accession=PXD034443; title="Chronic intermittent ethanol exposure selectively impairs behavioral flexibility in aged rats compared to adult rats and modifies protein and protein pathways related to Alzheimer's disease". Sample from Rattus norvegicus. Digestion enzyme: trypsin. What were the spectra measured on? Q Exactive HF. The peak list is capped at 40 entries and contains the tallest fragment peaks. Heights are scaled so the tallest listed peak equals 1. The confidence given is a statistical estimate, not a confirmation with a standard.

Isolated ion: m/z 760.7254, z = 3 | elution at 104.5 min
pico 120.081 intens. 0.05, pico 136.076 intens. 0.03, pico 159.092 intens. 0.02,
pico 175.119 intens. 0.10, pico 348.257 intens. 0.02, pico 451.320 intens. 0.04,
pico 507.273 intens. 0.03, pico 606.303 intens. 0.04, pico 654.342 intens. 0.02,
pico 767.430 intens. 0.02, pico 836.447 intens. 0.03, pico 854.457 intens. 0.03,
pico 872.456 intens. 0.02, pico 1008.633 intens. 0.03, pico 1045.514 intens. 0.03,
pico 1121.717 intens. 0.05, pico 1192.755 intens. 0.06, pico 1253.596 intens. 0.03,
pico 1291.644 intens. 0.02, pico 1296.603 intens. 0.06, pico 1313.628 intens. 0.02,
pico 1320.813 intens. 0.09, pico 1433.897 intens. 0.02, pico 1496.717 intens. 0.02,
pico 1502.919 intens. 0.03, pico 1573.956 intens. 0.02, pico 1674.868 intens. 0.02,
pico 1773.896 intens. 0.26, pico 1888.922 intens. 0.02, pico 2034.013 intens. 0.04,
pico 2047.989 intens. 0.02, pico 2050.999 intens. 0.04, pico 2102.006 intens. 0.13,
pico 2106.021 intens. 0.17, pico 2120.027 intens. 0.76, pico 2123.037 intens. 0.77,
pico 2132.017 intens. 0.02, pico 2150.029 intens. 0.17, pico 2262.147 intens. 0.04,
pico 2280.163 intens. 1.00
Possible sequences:
1. [TMTpro]-SDFLSLPFQAIEC[Carbamidomethyl]SLAR and a sodium ion in place of a proton (+21.982 Da), position not fixed by the fragments	90%
Protein's organism: Rattus norvegicus
Neutral mass: 2279.154 Da
Marked peaks: 120.081 Imm-F, 175.119 y1, 507.273 b2, 606.303 y5, 654.342 b3, 767.430 b4, 836.447 b5-H2O, 854.457 b5, 1296.603 y11-NH3, 1313.628 y11, 1496.717 y13-NH3, 1674.868 b12, 1773.896 y15, 1888.922 y16, 2280.163 parent